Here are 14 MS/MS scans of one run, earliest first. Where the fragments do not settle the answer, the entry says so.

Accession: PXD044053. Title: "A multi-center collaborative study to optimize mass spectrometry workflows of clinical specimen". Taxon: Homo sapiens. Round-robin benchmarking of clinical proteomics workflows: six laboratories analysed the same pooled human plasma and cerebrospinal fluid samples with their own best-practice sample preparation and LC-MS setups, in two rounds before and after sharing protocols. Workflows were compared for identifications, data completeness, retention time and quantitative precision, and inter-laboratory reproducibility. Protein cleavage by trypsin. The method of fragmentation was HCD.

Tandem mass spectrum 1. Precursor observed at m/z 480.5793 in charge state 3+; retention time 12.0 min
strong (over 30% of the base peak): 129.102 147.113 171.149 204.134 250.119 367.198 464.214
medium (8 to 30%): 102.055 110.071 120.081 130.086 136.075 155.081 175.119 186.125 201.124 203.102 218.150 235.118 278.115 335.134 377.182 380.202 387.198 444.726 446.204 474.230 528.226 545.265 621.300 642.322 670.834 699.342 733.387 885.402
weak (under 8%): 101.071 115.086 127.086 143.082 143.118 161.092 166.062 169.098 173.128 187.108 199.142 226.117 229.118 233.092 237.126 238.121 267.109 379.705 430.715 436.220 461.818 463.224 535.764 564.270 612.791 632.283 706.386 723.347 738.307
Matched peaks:
171.149 → a2+
885.402 → y9+
175.119 → y1+
699.342 → y7+
102.055 → immonium E
621.300 → y12++
387.198 → y3+
474.230 → y4+
545.265 → y5+
642.322 → y6+
670.834 → y13++
199.142 → b2+
612.791 → y12-NH3++
535.764 → y10++
564.270 → y11++
Proposed peptide: VVNGK(+57.02)GEGPASPDR (fair, 70%)

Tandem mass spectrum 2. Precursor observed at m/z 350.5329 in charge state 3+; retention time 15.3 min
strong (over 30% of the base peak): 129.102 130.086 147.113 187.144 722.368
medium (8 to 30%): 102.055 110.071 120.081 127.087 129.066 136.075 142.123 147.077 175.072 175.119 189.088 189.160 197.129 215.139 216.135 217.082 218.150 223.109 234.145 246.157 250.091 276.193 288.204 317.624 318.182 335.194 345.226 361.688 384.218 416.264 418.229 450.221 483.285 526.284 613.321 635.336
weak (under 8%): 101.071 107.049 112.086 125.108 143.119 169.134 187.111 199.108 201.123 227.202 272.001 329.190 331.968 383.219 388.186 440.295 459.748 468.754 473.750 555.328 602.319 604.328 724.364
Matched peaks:
187.144 → a2+
722.368 → y6+
129.102 → y1-H2O+
147.113 → y1+
130.086 → y1-NH3+
215.139 → b2+
361.688 → y6++
418.229 → y7++
335.194 → y3+
450.221 → y4+
234.145 → y2+
197.129 → b2-H2O+
216.135 → y2-H2O+
635.336 → y5+
459.748 → y8-H2O++
468.754 → y8++
388.186 → int. SK(+57.02)D
Proposed peptide: LTISK(+57.02)DTSK (fair, 75%)

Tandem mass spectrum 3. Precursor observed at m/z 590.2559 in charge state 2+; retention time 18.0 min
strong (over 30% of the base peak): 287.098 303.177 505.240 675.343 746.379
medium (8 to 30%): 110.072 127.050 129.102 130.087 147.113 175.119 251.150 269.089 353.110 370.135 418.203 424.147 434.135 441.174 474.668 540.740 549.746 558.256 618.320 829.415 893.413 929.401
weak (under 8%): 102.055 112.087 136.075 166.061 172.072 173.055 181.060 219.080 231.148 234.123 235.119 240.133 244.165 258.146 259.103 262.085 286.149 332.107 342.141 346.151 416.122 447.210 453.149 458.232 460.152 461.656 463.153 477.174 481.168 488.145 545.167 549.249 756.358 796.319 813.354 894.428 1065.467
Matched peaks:
675.343 → y6+
303.177 → y2+
746.379 → y7+
505.240 → y4+
287.098 → b3+
618.320 → y5+
175.119 → y1+
434.135 → b4+
558.256 → prec-CH4SO++
269.089 → b3-H2O+
893.413 → y8+
441.174 → b5-CH4SO+
829.415 → y8-CH4SO+
418.203 → y3+
370.135 → b4-CH4SO+
262.085 → int. NM(+15.99)
416.122 → b4-H2O+
173.055 → b2+
488.145 → b5-NH3+
286.149 → y2-NH3+
112.087 → immonium R-NH3
447.210 → y8++
258.146 → int. GIS
545.167 → b6-NH3+
259.103 → a3+
172.072 → int. GN
219.080 → int. M(+15.99)A
240.133 → int. GIS-H2O
Proposed peptide: N(+0.98)GNM(+15.99)AGISDQR (tentative, 60%) or NGN(+0.98)M(+15.99)AGISDQR (speculative, 35%)

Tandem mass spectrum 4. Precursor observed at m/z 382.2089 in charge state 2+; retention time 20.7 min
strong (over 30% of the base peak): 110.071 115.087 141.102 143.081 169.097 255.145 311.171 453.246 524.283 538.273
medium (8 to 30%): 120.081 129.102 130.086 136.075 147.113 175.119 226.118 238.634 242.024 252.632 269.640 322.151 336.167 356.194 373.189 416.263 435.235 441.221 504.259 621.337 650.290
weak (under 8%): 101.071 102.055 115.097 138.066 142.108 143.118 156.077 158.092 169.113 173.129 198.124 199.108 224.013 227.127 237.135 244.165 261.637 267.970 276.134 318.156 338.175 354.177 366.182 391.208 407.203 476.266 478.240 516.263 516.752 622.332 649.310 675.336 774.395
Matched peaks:
453.246 → y4+
311.171 → b4+
141.102 → int. AP-CO
115.087 → a2+
110.071 → immonium H
169.097 → int. AP
255.145 → y2+
524.283 → y5+
143.081 → b2+
621.337 → y6+
435.235 → y4-H2O+
336.167 → int. PTH
504.259 → int. PAPTH
356.194 → y3+
318.156 → int. PTH-H2O
237.135 → y2-H2O+
227.127 → y4++
407.203 → int. APTH
199.108 → int. PT
Proposed peptide: AAPAPTHV (firm, 98%)
Modifications: none; Calculated monoisotopic mass: 762.4024 Da; Share of listed intensity explained: 63%

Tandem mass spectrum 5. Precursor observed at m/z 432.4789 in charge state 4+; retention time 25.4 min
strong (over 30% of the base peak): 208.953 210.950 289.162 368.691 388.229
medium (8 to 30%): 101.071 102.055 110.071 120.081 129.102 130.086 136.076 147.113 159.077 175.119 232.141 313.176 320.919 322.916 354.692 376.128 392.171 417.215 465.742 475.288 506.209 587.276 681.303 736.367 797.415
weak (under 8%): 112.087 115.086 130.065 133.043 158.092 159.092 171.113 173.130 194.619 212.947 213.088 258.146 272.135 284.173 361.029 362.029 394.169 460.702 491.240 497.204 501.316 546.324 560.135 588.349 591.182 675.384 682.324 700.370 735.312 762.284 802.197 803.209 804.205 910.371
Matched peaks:
368.691 → b7++
102.055 → immonium E
417.215 → b8++
147.113 → y1+
587.276 → y5+
110.071 → immonium H
129.102 → y1-H2O+
797.415 → y7+
130.086 → y1-NH3+
465.742 → b9++
101.071 → immonium Q
736.367 → b7+
284.173 → y2+
700.370 → y6+
112.087 → immonium R-NH3
Proposed peptide: PGRPEAQPPPLSSEHK (good, 90%)
Modifications: none; Calculated monoisotopic mass: 1725.8798 Da; Share of listed intensity explained: 38%

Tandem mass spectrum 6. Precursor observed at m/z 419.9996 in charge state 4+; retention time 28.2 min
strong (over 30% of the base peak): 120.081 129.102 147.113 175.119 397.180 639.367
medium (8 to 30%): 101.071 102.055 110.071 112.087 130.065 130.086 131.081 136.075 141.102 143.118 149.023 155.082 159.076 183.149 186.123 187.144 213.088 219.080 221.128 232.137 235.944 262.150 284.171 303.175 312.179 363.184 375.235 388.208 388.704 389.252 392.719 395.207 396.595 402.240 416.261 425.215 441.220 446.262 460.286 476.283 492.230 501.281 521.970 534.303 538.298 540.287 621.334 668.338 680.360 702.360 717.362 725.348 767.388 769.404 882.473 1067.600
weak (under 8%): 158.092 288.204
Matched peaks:
639.367 → y10++
175.119 → y1+
110.071 → immonium H
187.144 → a2+
101.071 → immonium Q
102.055 → immonium E
312.179 → y2+
534.303 → y8++
540.287 → y4+
441.220 → y3+
769.404 → y6+
882.473 → y7+
1067.600 → y8+
112.087 → immonium R-NH3
521.970 → y13+++
389.252 → b7-H2O++
668.338 → y5+
158.092 → y1-NH3+
Proposed peptide: ITGKPIK(+57.02)LTQVEHR (good, 90%)
Modifications: carbamidomethylation on K7; Calculated monoisotopic mass: 1675.9733 Da; Share of listed intensity explained: 27%

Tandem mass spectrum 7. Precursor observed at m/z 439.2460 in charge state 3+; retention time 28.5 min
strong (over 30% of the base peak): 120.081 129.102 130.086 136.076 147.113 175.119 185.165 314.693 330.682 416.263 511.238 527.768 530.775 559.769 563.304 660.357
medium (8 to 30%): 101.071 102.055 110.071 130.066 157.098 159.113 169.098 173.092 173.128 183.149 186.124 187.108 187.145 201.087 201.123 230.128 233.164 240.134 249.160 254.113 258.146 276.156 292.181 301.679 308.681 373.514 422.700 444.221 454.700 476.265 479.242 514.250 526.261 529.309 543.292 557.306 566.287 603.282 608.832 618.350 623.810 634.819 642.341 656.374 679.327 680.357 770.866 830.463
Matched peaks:
660.357 → y6+
147.113 → y1+
129.102 → y1-H2O+
330.682 → y6++
563.304 → y5+
130.086 → y1-NH3+
102.055 → immonium E
543.292 → b5+
608.832 → y11++
514.250 → int. PSSIE
276.156 → y2+
258.146 → y2-H2O+
656.374 → b6+
526.261 → b5-NH3+
159.113 → a2+
169.098 → b2-H2O+
444.221 → int. SNK(+57.02)G
830.463 → y8+
187.108 → b2+
230.128 → y4-NH3++
130.066 → y2-NH3++
642.341 → y6-H2O+
Proposed peptide: VSNK(+57.02)GLPSSIEK (fair, 75%)

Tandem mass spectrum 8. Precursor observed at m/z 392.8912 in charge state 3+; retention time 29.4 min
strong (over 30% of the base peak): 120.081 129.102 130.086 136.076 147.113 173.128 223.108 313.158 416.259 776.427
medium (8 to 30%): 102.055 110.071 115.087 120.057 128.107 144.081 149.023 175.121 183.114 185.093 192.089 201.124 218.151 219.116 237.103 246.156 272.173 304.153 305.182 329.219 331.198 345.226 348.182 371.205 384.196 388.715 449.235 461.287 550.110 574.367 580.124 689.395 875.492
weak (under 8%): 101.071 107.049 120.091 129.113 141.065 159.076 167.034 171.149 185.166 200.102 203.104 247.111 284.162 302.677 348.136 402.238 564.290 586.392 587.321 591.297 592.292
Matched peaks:
173.128 → a2+
776.427 → y6+
201.124 → b2+
175.121 → y1+
689.395 → y5+
875.492 → y7+
574.367 → y4+
461.287 → y3+
183.114 → b2-H2O+
388.715 → y6++
284.162 → b3-H2O+
129.113 → immonium R
Proposed peptide: VTTVSDLTK(+57.02)R (fair, 75%)

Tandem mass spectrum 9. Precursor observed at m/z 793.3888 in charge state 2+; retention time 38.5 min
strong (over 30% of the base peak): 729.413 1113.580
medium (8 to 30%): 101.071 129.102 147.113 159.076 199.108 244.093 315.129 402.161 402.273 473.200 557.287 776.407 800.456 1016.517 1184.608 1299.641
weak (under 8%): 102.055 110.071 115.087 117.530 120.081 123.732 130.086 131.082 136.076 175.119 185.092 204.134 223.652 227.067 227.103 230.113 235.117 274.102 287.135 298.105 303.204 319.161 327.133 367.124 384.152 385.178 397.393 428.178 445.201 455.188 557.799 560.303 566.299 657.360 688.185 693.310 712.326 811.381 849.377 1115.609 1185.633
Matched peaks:
1113.580 → y11+
729.413 → y7+
101.071 → immonium Q
244.093 → int. QD
402.161 → b4+
800.456 → y8+
557.287 → y11++
1299.641 → y13+
159.076 → b2+
315.129 → int. AQD
1184.608 → y12+
1016.517 → y10+
129.102 → y1-H2O+
473.200 → b5+
199.108 → int. PT
147.113 → y1+
402.273 → y4+
130.086 → y1-NH3+
287.135 → b3+
131.082 → a2+
455.188 → b5-H2O+
303.204 → y3+
185.092 → int. PS
445.201 → a5+
102.055 → immonium E
384.152 → b4-H2O+
Proposed peptide: SAQDAPSEAPTEVGVK (firm, 99%)
Modifications: none; Calculated monoisotopic mass: 1584.7631 Da; Share of listed intensity explained: 70%

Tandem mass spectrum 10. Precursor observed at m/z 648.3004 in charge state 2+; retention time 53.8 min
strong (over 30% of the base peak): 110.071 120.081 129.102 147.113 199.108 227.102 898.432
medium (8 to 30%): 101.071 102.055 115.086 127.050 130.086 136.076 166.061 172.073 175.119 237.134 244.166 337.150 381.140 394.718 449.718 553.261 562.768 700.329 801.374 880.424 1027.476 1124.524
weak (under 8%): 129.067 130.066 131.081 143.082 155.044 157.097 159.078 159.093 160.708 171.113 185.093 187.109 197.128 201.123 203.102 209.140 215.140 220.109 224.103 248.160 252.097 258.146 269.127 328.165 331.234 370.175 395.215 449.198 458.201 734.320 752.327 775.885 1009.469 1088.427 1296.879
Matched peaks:
898.432 → y7+
227.102 → int. PE
199.108 → int. PT
129.102 → y1-H2O+
147.113 → y1+
120.081 → immonium F
130.086 → y1-NH3+
449.718 → y7++
1027.476 → y8+
1124.524 → y9+
172.073 → b2+
801.374 → y6+
700.329 → y5+
553.261 → y4+
381.140 → b4-NH3+
562.768 → y9++
880.424 → y7-H2O+
102.055 → immonium E
1009.469 → y8-H2O+
155.044 → b2-NH3+
752.327 → int. PTFSW(+31.99)T
248.160 → y2+
159.093 → immonium W
252.097 → b3-NH3+
269.127 → b3+
449.198 → y3-NH3+
171.113 → int. PT-CO
Proposed peptide: GNPEPTFSW(+31.99)TK (good, 90%)
Modifications: dioxidation on W9; Calculated monoisotopic mass: 1294.5830 Da; Share of listed intensity explained: 62%

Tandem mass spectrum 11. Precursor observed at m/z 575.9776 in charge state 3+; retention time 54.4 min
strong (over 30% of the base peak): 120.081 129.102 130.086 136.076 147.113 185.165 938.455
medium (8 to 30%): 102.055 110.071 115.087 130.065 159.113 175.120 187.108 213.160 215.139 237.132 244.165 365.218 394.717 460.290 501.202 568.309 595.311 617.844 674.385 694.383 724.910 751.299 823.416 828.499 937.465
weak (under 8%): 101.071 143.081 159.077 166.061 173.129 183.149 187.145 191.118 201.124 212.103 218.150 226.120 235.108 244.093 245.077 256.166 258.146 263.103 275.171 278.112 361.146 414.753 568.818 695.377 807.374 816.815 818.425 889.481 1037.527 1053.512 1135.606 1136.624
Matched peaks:
136.076 → immonium Y
129.102 → y1-H2O+
147.113 → y1+
130.086 → y1-NH3+
828.499 → y6+
568.309 → y9++
617.844 → y10++
102.055 → immonium E
724.910 → y12++
674.385 → y11++
1135.606 → y9+
414.753 → y6++
278.112 → b3+
258.146 → y2-H2O+
Proposed peptide: GGYTLVSGYPK(+58.01)RLEK (speculative, 35%)

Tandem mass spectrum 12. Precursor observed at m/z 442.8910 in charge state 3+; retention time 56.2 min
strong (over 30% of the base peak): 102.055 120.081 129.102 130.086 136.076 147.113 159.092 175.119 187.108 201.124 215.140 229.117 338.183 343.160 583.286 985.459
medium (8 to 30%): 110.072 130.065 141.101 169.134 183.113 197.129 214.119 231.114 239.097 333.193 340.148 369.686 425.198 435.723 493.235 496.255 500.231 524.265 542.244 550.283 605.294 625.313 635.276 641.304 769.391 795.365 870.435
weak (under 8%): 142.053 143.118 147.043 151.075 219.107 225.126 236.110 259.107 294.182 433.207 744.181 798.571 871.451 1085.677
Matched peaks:
201.124 → a2+
159.092 → immonium W
147.113 → y1+
129.102 → y1-H2O+
229.117 → b2+
583.286 → y4+
130.086 → y1-NH3+
985.459 → y7+
102.055 → immonium E
136.076 → immonium Y
435.723 → y6++
333.193 → y2+
870.435 → y6+
605.294 → y9-H2O++
493.235 → y7++
496.255 → y3+
769.391 → y5+
Proposed peptide: VEIDTK(+58.01)SYWK (speculative, 35%) or VELDTK(+58.01)SYWK (speculative, 35%)

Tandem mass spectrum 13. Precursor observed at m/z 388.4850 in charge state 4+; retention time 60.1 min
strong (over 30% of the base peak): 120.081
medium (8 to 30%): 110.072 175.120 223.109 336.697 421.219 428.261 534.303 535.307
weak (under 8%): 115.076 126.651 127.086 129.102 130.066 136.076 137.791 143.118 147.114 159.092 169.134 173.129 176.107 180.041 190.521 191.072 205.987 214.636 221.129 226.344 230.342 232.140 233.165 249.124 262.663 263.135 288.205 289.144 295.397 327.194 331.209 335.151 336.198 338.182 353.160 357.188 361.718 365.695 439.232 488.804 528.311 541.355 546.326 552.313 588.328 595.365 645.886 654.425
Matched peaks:
120.081 → immonium F
428.261 → y4+
175.120 → y1+
110.072 → immonium H
233.165 → a2+
232.140 → y2+
214.636 → y4++
331.209 → y3+
262.663 → y5-NH3++
249.124 → int. FT
645.886 → y11++
488.804 → y8++
654.425 → y6+
221.129 → int. FT-CO
541.355 → y5+
595.365 → y10++
Proposed peptide: IFTVNHK(+57.02)LLPVGR (tentative, 45%) or IFTVNH(+57.02)KLLPVGR (speculative, 25%)

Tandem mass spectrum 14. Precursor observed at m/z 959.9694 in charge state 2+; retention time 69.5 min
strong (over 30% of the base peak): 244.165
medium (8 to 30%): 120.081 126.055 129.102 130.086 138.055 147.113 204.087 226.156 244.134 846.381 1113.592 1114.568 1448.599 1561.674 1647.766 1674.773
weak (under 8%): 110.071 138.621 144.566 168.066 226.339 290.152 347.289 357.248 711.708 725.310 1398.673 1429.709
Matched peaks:
244.165 → y2+
120.081 → immonium F
1674.773 → b14+
129.102 → y1-H2O+
226.156 → y2-H2O+
147.113 → y1+
1561.674 → b13+
130.086 → y1-NH3+
357.248 → y3+
Proposed peptide: RDNDKVDAQEENFLPK at M+1 (tentative, 60%)